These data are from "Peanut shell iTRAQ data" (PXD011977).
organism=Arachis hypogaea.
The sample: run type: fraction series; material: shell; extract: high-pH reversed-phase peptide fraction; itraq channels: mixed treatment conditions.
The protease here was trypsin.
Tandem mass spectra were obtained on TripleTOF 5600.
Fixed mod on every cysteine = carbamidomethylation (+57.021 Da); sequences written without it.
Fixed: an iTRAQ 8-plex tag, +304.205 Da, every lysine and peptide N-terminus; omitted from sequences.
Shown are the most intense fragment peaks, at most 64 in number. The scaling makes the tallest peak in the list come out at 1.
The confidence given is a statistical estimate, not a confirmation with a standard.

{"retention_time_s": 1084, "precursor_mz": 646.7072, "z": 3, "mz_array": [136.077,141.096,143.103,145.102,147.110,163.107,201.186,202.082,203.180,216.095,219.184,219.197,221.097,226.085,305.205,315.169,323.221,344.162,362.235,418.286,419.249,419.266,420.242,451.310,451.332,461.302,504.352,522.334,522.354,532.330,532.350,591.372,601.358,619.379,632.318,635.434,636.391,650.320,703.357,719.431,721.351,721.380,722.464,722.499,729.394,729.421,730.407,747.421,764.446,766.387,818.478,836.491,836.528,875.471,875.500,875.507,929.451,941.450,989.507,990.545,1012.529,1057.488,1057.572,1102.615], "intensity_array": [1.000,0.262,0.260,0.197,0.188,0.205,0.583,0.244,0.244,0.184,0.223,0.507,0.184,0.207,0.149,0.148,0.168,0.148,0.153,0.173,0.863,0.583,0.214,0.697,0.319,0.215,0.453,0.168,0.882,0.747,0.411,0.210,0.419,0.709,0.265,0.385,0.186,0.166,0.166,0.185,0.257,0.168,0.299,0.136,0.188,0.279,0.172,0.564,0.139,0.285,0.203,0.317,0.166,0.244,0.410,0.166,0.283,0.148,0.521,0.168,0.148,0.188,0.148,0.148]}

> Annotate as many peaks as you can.
451.310 = y1; 522.354 = y2; 635.434 = y3; 722.464 = y4; 836.528 = y5; 419.249 = b1; 532.330 = b2; 619.379 = b3; 747.421 = b4; 875.500 = b5; 989.507 = b6; 1102.615 = b7; 601.358 = b3-H2O; 729.421 = b4-H2O; 730.407 = b4-NH3; 504.352 = a2; 591.372 = a3; 719.431 = a4

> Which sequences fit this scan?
{"NLSQQNLNSLAK": "99%"}

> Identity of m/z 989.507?
What appears at m/z 989.507 is b6, namely the first 6 residues (NLSQQN), charge 1+.

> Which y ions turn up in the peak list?
y1, y2, y3, y4 and y5.

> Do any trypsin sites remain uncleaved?
No missed sites.

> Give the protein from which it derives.
transketolase (Ahy_B09g099515, A0A444XUY6), residues 455 to 466; number of other genes with the same peptide: 1.